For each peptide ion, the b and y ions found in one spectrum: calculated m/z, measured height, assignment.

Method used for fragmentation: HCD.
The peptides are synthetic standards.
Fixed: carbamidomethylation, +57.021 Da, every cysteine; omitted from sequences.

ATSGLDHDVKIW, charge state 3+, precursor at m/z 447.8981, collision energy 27
912.457; 2 (y7)
797.430; 4 (y6)
660.372; 4 (y5)
635.825; 26 (y11++)
585.301; 100 (y10++)
545.345; 5 (y4)
541.785; 25 (y9++)
513.274; 6 (y8++)
456.732; 7 (y7++)
446.276; 4 (y3)
399.219; 6 (y6++)
318.181; 15 (y2)
205.097; 25 (y1)
173.092; 23 (b2)

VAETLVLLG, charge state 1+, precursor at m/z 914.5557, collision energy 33
726.440; 19 (b7)
613.356; 48 (b6)
514.287; 100 (b5)
401.203; 18 (b4)
300.155; 14 (b3)
189.123; 5 (y2)
171.113; 12 (b2)

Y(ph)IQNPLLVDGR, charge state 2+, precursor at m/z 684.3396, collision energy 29
1021.512; 3 (b8)
1011.558; 18 (y9)
922.443; 3 (b7)
883.500; 54 (y8)
809.359; 4 (b6)
769.457; 100 (y7)
672.404; 6 (y6)
599.223; 12 (b4)
559.320; 21 (y5)
506.283; 5 (y9++)
485.180; 11 (b3)
446.236; 28 (y4)
385.232; 6 (y7++)
357.121; 19 (b2)
347.167; 32 (y3)
232.140; 22 (y2)
175.119; 3 (y1)

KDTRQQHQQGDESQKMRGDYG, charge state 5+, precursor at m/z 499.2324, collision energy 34
1041.478; 3 (y9)
954.446; 3 (y8)
894.454; 3 (b7)
826.388; 40 (y7)
769.851; 10 (b13++)
757.395; 5 (b6)
752.017; 3 (b19+++)
735.818; 15 (y13++)
726.335; 19 (b12++)
698.293; 77 (y6)
671.788; 71 (y12++)
661.813; 23 (b11++)
643.278; 15 (y11++)
604.300; 5 (b10++)
585.764; 32 (y10++)
579.253; 6 (y15+++)
575.789; 8 (b9++)
567.252; 31 (y5)
556.256; 21 (b14+++)
533.567; 5 (y14+++)
521.243; 34 (y9++)
513.570; 11 (b13+++)
511.760; 32 (b8++)
484.559; 15 (b12+++)
477.727; 3 (y8++)
447.731; 100 (b7++)
441.545; 24 (b11+++)
413.697; 21 (y7++)
403.202; 6 (b10+++)
384.195; 11 (b9+++)
379.201; 8 (b6++)
341.509; 34 (b8+++)
315.172; 2 (b5++)
298.823; 32 (b7+++)
251.143; 2 (b4++)
244.129; 13 (b2)
239.103; 42 (y2)